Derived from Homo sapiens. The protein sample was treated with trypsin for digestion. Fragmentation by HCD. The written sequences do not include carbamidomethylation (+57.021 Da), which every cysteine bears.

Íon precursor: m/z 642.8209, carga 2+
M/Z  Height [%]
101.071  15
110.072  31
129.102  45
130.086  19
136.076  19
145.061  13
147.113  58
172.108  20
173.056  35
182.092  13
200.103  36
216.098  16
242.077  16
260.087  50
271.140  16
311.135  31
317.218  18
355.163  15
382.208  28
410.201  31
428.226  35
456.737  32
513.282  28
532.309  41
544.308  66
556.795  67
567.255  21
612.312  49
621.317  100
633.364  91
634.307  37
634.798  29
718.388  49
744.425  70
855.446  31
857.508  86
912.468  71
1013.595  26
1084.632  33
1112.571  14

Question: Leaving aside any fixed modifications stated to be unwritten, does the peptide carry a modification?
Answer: Yes. Modification(s): carbamylation on the N-terminus.

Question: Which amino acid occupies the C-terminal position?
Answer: K = lysine.

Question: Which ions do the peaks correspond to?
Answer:
y1: 147.11
y3: 317.22
y5: 532.31
y6: 718.39
y7: 855.45
y7(2+): 428.23
y8: 912.47
y8(2+): 456.74
y9(2+): 513.28
y10(2+): 556.80
b1: 173.06
b2: 260.09
b5: 567.26
y1-H2O: 129.10
y1-NH3: 130.09
b2-H2O: 242.08
b3-H2O: 355.16
a1: 145.06
prec-NH3(2+): 634.31
int. SQ: 216.10
immonium Q: 101.07
immonium H: 110.07

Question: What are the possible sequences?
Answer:
1. (carb)-ESLGHWSQGLK 0.99

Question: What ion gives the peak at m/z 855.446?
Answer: The peak at m/z 855.446 comes from y7, that is, the last 7 residues (HWSQGLK), charge 1+.